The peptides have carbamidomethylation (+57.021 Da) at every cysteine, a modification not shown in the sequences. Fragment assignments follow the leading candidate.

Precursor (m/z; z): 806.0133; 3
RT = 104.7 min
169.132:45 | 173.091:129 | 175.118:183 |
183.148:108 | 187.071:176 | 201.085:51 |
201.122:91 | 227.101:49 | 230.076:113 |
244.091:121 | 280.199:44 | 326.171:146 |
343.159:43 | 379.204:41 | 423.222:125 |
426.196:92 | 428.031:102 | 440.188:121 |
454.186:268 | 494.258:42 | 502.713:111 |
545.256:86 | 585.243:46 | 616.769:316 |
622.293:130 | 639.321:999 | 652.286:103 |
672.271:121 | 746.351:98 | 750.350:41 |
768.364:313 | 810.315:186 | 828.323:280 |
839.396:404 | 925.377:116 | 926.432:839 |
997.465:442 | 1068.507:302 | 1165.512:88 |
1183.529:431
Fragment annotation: none
Hits: unidentified
Measured neutral mass: 2415.018 Da

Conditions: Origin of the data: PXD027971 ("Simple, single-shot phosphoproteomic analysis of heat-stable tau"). Species listed for the study: Macaca mulatta and Rattus norvegicus. Sample details: material: dorsolateral prefrontal cortex; time: 15.5 years of age; age group: young; extract: heat-stable fraction, TiO2 phosphopeptide enrichment. The protein sample was treated with trypsin for digestion. Note that the instrument was Q Exactive.